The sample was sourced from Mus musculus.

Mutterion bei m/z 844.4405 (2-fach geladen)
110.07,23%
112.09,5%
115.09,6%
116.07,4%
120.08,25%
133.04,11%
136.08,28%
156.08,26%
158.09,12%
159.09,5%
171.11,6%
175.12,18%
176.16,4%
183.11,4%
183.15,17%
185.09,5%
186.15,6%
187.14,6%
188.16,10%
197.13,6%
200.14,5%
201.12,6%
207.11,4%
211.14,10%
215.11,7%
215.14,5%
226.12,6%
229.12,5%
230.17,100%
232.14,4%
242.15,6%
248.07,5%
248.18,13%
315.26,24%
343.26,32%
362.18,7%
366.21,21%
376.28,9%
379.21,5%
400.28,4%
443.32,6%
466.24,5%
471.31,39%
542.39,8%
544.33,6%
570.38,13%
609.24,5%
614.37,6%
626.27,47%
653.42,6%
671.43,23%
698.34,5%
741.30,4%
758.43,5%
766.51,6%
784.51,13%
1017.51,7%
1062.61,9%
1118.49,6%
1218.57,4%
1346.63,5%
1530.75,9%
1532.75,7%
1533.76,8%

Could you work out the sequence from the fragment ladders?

The precursor ion (m/z 844.4405, charge 2+) has a neutral mass of 1686.866 Da.

From the C-terminus, the y series, with water plus one proton (19.018) as its origin:
y1 175.12: +156.10 = R
y2 232.14: +57.02 = G
y3 379.21: +147.07 = F
y4 466.24: +87.03 = S
y5 626.27: +160.03 = C(+57.02)
y6 741.30: +115.03 = possibly D
y 1118.49: +377.19 = an unread stretch
Whole peptide (MH+) minus the last y ion: 569.38 = an unread stretch

Starting from a proton (1.007), the b series reads from the N-terminus:
b1 343.26: +342.25 = L/I with the terminal +229.16
b2 471.31: +128.05 = Q
b3 570.38: +99.07 = V
b4 671.43: +101.05 = T
b5 784.51: +113.08 = L/I
b7 1062.61: +278.10 = a gap that could be D + Y, or F + M

Given the precursor mass, the b ion at 784.51 and the y ion at 741.30 break bonds that are 163.07 apart: Y

Reading, N- to C-terminus: [+229.1629]-LQVTLY[115.03 Da]C[+57.0215]SFGR (unresolved stretches are given as masses). L = Leu or Ile.

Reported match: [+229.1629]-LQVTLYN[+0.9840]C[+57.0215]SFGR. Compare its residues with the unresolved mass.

- N[+0.9840]: calculated 115.027, observed 115.03
Whole peptide: calculated 1686.860 Da, measured 1686.866.

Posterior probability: 0.99
Labelled peaks: Imm-R-NH3 112.09, Imm-F 120.08, Imm-C(cam) 133.04, Imm-Y 136.08, y1-NH3 158.09, y1 175.12, internal-VT-H2O 183.11, internal-TL-CO 187.14, internal-TL-H2O 197.13, internal-VT 201.12, y2-NH3 215.11, internal-TL 215.14, tag ion 230.17, y2 232.14, internal-C[+57.0215]S 248.07, a1 315.26, b1 343.26, y3-NH3 362.18, y3 379.21, a2 443.32, y4 466.24, b2 471.31, a3 542.39, b3 570.38, y5-NH3 609.24, y5 626.27, b4-H2O 653.42, b4 671.43, y6 741.30, b5-H2O 766.51, b5 784.51, b7 1062.61, y9 1118.49